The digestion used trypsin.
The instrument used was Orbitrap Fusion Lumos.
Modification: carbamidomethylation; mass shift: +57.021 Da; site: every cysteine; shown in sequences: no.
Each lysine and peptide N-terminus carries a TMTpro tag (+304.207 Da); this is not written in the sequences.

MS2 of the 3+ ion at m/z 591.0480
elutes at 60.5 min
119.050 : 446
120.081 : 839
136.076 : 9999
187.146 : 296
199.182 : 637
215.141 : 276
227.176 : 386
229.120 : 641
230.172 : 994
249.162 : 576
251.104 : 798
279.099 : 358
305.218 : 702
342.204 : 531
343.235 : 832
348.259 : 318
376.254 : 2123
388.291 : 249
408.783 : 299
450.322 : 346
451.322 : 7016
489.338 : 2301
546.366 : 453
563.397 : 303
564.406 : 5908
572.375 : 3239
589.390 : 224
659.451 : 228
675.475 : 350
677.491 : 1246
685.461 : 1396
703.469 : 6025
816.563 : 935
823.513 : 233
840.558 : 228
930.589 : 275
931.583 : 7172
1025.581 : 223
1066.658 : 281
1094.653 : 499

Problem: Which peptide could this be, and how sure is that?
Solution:
1) ALTLLDYLIK | 0.85
2) ALTLLDYLLK | 0.15
I/L variants: identical fragment masses.

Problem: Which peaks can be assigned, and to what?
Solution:
136.076,imm. Y
187.146,LT-CO internal
199.182,LL-CO internal
215.141,LT internal
227.176,LL internal
229.120,LD internal
251.104,DY-CO internal
279.099,DY internal
305.218,cleaved tag
342.204,LLD internal
348.259,a1
376.254,b1
451.322,y1
489.338,b2
564.406,y2
572.375,b3-H2O
675.475,a4
677.491,y3
685.461,b4-H2O
703.469,b4
816.563,b5
840.558,y4
931.583,b6
1066.658,a7
1094.653,b7

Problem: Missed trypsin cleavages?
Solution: It has none.